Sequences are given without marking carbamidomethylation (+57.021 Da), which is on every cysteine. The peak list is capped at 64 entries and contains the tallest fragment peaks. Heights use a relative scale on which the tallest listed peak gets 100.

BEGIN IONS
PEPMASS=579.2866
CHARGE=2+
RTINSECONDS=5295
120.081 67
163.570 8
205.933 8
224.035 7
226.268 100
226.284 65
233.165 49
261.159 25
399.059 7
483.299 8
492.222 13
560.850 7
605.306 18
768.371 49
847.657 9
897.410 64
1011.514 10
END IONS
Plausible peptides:
* FLEYLEMGR (confidence 0.99)
Modifications: none | Calculated monoisotopic mass: 1156.5587 Da | Precursor error: -0.0 ppm | Explained intensity: 55% | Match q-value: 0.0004 | Protein: AAA+ ATPase domain-containing protein (CHLRE_17g720050v5, A8J6C7) | Taxon: Chlamydomonas reinhardtii | Observed mass: 1156.559 Da | Stretches of unproven order: F1-L2, E6-R9
Annotated peaks: 120.081 = immonium F | 233.165 = a2 | 261.159 = b2 | 492.222 = y4 | 605.306 = y5 | 768.371 = y6 | 897.410 = y7

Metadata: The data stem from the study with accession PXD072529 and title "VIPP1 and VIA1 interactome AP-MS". Species listed for the study: Synechocystis sp. PCC 6803 and Chlamydomonas reinhardtii. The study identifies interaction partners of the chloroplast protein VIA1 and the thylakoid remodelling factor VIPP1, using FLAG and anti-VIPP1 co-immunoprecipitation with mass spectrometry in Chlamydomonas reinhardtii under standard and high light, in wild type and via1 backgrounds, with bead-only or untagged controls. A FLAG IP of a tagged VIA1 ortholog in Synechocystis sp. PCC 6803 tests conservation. Conditions of this sample: extract: co-immunoprecipitation eluate, in-gel trypsin digest. The enzyme used for digestion was trypsin. Precursor fragmentation: HCD.